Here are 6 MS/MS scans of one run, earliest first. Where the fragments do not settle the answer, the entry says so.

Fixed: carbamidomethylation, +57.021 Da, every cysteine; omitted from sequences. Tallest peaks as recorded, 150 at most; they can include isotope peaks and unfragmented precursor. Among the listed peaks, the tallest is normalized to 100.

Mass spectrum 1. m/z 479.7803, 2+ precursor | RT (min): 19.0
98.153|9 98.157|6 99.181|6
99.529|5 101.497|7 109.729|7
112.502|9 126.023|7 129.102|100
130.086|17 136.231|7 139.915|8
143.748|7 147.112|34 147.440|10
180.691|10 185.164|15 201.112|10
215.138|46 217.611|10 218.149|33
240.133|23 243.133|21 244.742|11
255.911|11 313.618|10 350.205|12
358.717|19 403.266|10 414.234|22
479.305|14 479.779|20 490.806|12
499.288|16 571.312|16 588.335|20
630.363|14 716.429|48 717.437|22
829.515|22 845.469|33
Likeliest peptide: LEKQEIAK 95%
Chemical formula: C42H75N11O14
Intensity explained: 65%
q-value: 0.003
Neutral mass: 957.546 Da
Fragment assignments: 147.112 -> y1; 218.149 -> y2; 588.335 -> y5; 716.429 -> y6; 358.717 -> y6++; 845.469 -> y7; 243.133 -> b2; 499.288 -> b4; 129.102 -> y1-H2O; 130.086 -> y1-NH3; 571.312 -> y5-NH3; 350.205 -> y6-NH3++; 414.234 -> y7-H2O++; 215.138 -> a2; 479.779 -> precursor++; 717.437 -> y6 M+1

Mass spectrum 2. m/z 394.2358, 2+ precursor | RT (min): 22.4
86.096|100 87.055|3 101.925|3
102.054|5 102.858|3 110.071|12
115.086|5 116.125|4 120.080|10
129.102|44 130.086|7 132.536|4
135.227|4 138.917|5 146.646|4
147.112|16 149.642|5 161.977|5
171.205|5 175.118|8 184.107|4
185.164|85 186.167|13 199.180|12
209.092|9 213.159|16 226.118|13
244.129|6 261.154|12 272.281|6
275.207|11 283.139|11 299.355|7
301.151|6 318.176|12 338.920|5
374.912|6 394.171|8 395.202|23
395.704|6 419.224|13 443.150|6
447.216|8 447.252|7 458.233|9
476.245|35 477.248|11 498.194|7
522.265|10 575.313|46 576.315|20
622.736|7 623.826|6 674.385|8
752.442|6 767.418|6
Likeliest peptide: LVVGTGNK 99%
Chemical formula: C34H62N10O11
Intensity explained: 63%
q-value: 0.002
Neutral mass: 786.457 Da
Fragment assignments: 147.112 -> y1; 261.154 -> y2; 318.176 -> y3; 419.224 -> y4; 476.245 -> y5; 575.313 -> y6; 674.385 -> y7; 213.159 -> b2; 129.102 -> y1-H2O; 130.086 -> y1-NH3; 244.129 -> y2-NH3; 301.151 -> y3-NH3; 458.233 -> y5-H2O; 185.164 -> a2; 86.096 -> imm L/I; 87.055 -> imm N; 186.167 -> a2 M+1; 477.248 -> y5 M+1; 576.315 -> y6 M+1

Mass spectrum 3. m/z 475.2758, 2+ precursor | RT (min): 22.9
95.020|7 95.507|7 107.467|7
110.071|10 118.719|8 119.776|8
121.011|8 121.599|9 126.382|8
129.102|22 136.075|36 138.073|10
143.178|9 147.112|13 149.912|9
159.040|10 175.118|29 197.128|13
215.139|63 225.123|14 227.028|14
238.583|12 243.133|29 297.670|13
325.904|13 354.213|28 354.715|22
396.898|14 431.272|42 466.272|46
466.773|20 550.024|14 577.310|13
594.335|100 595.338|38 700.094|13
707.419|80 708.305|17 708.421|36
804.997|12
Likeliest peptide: ELLYQKR 70%
Neutral mass: 948.537 Da
Fragment assignments: 175.118 -> y1; 431.272 -> y3; 594.335 -> y4; 297.670 -> y4++; 707.419 -> y5; 354.213 -> y5++; 243.133 -> b2; 577.310 -> y4-NH3; 225.123 -> b2-H2O; 215.139 -> a2; 466.272 -> precursor-H2O++; 136.075 -> imm Y; 354.715 -> y5++ M+1; 466.773 -> precursor-H2O++ M+1; 595.338 -> y4 M+1; 708.421 -> y5 M+1

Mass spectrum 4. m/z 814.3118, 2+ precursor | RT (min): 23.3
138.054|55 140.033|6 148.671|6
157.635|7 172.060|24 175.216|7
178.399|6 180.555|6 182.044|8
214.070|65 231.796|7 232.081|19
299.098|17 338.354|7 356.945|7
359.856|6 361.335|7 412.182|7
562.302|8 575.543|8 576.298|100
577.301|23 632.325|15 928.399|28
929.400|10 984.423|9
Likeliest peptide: no reliable match
Neutral mass: 1626.609 Da

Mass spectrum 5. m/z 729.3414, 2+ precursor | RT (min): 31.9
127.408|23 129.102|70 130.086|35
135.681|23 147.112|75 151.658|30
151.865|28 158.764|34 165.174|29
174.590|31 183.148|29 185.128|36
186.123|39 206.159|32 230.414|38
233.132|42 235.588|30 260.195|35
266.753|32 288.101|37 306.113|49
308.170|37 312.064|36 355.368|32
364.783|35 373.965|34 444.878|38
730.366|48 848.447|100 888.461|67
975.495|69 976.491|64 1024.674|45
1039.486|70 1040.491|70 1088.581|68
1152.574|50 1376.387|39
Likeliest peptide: no reliable match
Neutral mass: 1456.668 Da

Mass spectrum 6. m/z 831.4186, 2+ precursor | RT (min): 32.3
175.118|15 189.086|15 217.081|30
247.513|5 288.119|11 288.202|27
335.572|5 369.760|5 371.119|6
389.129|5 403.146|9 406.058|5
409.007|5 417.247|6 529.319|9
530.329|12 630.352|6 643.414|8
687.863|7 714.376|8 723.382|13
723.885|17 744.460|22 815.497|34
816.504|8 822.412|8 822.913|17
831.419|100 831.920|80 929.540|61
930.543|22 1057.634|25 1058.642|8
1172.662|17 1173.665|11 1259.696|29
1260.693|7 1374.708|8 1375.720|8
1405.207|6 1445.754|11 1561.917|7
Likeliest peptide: unassigned
Neutral mass: 1660.823 Da

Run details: The sample derives from Flavobacterium johnsoniae UW101. The sample: strain: UW101; extract: SDS-PAGE gel bands, trypsin digest. Enzymatic digestion was performed using trypsin. Instrument for these spectra: Orbitrap Fusion Lumos.